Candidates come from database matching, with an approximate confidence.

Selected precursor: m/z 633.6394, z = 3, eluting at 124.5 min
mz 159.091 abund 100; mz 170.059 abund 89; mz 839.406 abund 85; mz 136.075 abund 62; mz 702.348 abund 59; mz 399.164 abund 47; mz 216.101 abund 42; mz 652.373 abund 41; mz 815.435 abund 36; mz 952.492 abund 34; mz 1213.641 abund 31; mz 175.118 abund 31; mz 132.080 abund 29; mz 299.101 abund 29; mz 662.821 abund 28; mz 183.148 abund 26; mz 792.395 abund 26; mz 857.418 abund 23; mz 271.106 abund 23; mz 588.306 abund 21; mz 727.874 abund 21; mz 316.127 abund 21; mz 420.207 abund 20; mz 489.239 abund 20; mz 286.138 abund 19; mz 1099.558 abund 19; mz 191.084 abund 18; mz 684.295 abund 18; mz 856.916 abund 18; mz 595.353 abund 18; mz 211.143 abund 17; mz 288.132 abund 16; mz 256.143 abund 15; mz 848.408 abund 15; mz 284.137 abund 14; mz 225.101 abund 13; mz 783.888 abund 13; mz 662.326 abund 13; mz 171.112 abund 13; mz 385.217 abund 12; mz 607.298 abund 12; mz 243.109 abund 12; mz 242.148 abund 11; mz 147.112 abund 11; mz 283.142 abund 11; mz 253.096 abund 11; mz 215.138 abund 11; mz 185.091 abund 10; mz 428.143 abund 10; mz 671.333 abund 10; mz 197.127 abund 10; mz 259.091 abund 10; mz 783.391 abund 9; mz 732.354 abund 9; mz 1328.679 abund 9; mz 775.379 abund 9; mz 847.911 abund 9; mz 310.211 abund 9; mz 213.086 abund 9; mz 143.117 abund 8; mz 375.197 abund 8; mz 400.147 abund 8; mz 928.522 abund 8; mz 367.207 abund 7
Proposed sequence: WEELQNFLHNVNAER (prob. 0.90)
Theoretical neutral mass: 1897.9071 Da | Mass error: -5.6 ppm | Share of listed intensity explained: 46% | Bond coverage: 13 of 14 | Measured neutral mass: 1897.896 Da | Stretches of unproven order: A13-E14
Assignments:
159.091,Imm-W
175.118,y(1)
242.148,LQ internal
243.109,QN internal
259.091,EE internal
288.132,a(2)
316.127,b(2)
375.197,y(3)
420.207,y(7)^2+
489.239,y(4)
588.306,y(5)
607.298,y(10)^2+
662.326,y(11)-H2O^2+
662.821,y(11)-NH3^2+
671.333,y(11)^2+
702.348,y(6)
727.874,y(12)^2+
783.391,y(13)-H2O^2+
783.888,y(13)-NH3^2+
792.395,y(13)^2+
839.406,y(7)
847.911,y(14)-H2O^2+
848.408,y(14)-NH3^2+
856.916,y(14)^2+
857.418,y(14)^2+ M+1
952.492,y(8)
1099.558,y(9)

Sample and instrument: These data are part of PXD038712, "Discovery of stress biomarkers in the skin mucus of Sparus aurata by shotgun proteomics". organism=Sparus aurata. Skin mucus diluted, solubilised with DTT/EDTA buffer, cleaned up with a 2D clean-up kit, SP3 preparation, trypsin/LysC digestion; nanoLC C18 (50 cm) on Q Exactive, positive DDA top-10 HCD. The proteins underwent trypsin digestion. For these measurements the instrument was Q Exactive.